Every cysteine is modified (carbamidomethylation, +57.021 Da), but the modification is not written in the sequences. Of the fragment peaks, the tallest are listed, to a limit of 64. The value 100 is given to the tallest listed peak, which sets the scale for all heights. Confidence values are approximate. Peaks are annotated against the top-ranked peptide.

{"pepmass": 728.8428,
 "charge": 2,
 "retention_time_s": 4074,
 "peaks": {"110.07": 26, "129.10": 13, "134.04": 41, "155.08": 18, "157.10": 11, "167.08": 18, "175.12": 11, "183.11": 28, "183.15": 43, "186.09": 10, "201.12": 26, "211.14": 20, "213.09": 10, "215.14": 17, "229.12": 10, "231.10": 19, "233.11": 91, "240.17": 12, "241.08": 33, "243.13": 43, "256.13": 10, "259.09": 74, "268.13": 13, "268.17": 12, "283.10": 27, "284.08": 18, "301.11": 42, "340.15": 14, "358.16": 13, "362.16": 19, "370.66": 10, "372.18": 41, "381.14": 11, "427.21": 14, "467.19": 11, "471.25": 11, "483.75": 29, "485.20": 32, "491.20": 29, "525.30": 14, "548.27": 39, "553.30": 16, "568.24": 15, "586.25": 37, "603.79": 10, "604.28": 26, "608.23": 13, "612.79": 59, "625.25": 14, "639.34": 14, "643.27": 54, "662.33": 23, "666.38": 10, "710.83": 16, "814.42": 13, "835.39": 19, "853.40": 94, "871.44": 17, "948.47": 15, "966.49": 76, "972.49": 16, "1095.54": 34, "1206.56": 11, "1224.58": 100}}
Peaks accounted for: y1 +D at 134.04 | y2 +V at 233.11 | y3 +E at 362.16 | y4 +E at 491.20 | y5 +I at 604.28 | y7 +PI at 814.42 | y8 +G at 871.44 | y9 +T at 972.49 | b2 +QG at 186.09 | b3 +D at 301.11 | b5 +PS at 485.20 | b6 +T at 586.25 | b7 +G at 643.27 | b9 +PI at 853.40 | b10 +I at 966.49 | b11 +E at 1095.54 | b12 +E at 1224.58 | b3-H2O at 283.10 | b3-NH3 at 284.08 | b4-NH3 at 381.14 | b5-H2O at 467.19 | b6-H2O at 568.24 | b7-H2O at 625.25 | b9-H2O at 835.39 | b10-H2O at 948.47 | b12-H2O at 1206.56 | internal GP at 155.08 | internal PI-CO at 183.15 | internal EV-CO at 201.12 | internal PI at 211.14 | internal DP at 213.09 | internal IE-CO at 215.14 | internal EV at 229.12 | internal EE-CO at 231.10 | internal EE-H2O at 241.08 | internal IE at 243.13 | internal TGP at 256.13 | internal EE at 259.09 | internal GPI at 268.17 | internal EEV-H2O at 340.15 | internal EEV at 358.16 | internal IEE at 372.18 | internal IEEV at 471.25 | internal PSTGPI at 553.30
Suggested sequence: QGDPSTGPIIEEVD - 0.99
Chemical formula: C61H97N15O26 | Calculated mass: 1455.6729 Da | Error: -1.3 ppm | Matched intensity: 77% | Cleavages seen: 10 of 13 | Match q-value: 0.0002 | Protein match: Heat shock 70 kDa protein 6 (HSPA6, P17066) | Protein positions: 630-643 | Species: Homo sapiens | Stretches of unproven order: Q1-G2, P4-S5, P8-I9

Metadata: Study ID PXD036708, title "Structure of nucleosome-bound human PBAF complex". The sample comes from Homo sapiens. Sample conditions: strain: Expi293F; material: purified recombinant PBAF complex bound to acetylated nucleosome; treatment: DSS cross-linking with ADP-BeF3. Protease for the digest: trypsin. MS2 spectra: HCD, acquired on Q Exactive.